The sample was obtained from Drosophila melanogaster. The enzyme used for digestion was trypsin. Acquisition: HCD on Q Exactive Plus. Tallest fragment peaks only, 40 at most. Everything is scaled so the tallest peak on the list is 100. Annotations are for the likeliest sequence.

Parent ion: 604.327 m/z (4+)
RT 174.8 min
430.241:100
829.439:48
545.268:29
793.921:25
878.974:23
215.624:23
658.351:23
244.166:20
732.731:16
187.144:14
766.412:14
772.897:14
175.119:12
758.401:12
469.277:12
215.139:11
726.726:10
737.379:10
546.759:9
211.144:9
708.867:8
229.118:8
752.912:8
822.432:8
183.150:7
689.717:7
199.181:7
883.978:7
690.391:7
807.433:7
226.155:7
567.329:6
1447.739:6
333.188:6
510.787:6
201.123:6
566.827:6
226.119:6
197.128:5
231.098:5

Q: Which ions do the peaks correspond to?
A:
- 175.119: y1
- 183.150: a2
- 201.123: LD-CO internal
- 211.144: b2
- 215.624: y4^2+
- 226.155: PK internal
- 229.118: LD internal
- 333.188: y3
- 430.241: y4
- 545.268: y5
- 658.351: y6
- 708.867: b12^2+
- 758.401: b13^2+
- 793.921: b14^2+
- 807.433: b7
- 829.439: b15^2+
- 878.974: b16^2+

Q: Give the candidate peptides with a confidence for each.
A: LPPKQENLPHFDVAAVLDPASR
Confidence in the match: high, 99%

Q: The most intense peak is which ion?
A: The m/z 430.241 peak is y4, meaning the last 4 residues (PASR), charge 1+.

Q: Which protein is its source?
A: UDP-glucose:glycoprotein glucosyltransferase (Uggt, Q09332), residues 957 to 978.

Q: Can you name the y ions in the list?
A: y1, y3, y4, y5 and y6.